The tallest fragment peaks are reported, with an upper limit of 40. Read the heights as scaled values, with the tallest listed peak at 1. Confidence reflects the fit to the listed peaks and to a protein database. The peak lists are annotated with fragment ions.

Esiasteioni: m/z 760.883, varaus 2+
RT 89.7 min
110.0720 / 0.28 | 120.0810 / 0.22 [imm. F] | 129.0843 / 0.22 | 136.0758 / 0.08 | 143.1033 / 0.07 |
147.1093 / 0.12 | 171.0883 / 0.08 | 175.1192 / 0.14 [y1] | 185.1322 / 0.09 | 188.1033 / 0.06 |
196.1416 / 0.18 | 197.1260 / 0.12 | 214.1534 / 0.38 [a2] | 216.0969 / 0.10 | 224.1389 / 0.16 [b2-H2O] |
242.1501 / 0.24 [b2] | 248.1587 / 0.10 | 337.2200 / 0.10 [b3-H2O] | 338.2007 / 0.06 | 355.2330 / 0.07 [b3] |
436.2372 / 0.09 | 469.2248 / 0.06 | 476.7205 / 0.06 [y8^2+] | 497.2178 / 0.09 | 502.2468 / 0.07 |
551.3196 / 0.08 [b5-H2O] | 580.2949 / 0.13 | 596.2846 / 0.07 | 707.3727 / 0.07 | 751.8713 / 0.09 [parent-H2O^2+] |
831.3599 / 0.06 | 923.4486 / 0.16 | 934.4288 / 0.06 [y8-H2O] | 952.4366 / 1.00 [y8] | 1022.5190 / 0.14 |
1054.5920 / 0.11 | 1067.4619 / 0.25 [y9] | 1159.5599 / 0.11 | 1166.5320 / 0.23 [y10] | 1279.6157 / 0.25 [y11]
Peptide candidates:
1. QIIVDPSTFSEER (prob. 90%)
Modified residues: none
Share of listed intensity explained: 55%
Order not shown by the fragments: Q1-I2, P6-E12

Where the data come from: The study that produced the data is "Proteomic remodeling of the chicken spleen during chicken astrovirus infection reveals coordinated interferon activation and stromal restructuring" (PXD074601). Sample: Gallus gallus. Sample details: strain: specific-pathogen-free White Leghorn; material: spleen; time: 4 days post-infection. Digestion enzyme: trypsin. Instrument for these spectra: Q Exactive.